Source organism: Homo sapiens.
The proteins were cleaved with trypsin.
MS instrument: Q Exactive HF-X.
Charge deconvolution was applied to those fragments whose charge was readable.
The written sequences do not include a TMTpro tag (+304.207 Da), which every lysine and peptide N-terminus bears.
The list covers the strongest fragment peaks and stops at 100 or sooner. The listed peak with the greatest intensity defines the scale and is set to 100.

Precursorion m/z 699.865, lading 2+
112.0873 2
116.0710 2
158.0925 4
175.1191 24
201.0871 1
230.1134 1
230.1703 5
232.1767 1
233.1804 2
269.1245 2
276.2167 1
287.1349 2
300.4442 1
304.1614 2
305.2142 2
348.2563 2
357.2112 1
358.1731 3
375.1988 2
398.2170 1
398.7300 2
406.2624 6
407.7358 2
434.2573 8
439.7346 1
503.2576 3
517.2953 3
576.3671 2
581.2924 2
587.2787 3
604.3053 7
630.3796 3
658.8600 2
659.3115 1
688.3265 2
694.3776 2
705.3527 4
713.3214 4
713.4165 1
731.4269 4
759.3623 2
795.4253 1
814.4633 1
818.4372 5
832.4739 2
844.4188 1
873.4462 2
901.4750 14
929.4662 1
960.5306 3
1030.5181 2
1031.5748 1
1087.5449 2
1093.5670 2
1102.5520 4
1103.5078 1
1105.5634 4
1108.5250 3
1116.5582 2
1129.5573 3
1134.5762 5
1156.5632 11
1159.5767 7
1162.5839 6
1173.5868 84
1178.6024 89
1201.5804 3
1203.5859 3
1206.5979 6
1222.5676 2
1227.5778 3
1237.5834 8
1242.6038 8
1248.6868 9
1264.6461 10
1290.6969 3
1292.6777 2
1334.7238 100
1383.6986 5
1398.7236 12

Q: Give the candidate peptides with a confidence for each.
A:
- EM(+15.99)LTTQAER, probability 99%

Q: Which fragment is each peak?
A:
  175.1191 y1
  901.4750 y8-CH4SO
  1398.7236 prec
  434.2573 b1
  604.3053 y5
  406.2624 a1
  1206.5979 b8-H2O
  818.4372 y7
  705.3527 y6
  731.4269 b4-CH4SO
  158.0925 y1-NH3
  630.3796 b3-CH4SO
  503.2576 y4
  358.1731 y3-NH3
  587.2787 y5-NH3
  960.5306 b6-CH4SO
  517.2953 b2-CH4SO
  688.3265 y6-NH3
  305.2142 tag ion
  581.2924 b2
  832.4739 b5-CH4SO
  375.1988 y3
  694.3776 b3
  112.0873 immonium R-NH3
  287.1349 y2-NH3
  304.1614 y2
  795.4253 b4
  1031.5748 b7-CH4SO

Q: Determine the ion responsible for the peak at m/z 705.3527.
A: m/z 705.3527, ion y6, the last 6 residues (TTQAER), charge 1+.

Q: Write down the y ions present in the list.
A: y1, y2, y3, y4, y5, y6 and y7.